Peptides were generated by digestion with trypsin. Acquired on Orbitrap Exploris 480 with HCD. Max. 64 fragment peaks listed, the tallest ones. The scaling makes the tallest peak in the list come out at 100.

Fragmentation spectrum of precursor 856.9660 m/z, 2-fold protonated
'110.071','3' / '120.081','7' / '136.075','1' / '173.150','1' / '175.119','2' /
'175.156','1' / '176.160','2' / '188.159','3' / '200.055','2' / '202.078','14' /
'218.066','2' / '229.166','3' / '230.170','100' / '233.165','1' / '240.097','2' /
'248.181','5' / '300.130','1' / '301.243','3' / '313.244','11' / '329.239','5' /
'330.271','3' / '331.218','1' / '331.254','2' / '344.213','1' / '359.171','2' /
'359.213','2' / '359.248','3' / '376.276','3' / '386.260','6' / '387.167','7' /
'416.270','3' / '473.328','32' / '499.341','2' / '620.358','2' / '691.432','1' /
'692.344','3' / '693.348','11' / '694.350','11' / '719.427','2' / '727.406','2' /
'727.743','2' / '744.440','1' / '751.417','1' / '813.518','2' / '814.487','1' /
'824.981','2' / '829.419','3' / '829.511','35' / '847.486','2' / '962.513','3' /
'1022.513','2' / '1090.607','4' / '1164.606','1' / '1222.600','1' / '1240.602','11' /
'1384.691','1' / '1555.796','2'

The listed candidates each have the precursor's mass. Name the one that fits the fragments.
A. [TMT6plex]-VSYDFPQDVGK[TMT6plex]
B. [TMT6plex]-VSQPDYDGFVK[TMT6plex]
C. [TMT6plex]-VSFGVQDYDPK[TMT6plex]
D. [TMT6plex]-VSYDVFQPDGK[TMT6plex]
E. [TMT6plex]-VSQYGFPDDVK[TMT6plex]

Choice C, [TMT6plex]-VSFGVQDYDPK[TMT6plex]. Matching the b and y ions to the spectrum gives 5 for A, 4 for B, 11 for C, 5 for D and 4 for E.

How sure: very strong
What each peak is: 376.276 = y1 | 473.328 = y2 | 751.417 = y4 | 1384.691 = y10 | 329.239 = b1 | 416.270 = b2 | 620.358 = b4 | 719.427 = b5 | 847.486 = b6 | 962.513 = b7 | 1240.602 = b9 | 359.248 = y1-NH3 | 1222.600 = b9-H2O | 301.243 = a1 | 691.432 = a5 | 120.081 = imm F | 136.075 = imm Y | 230.170 = tag ion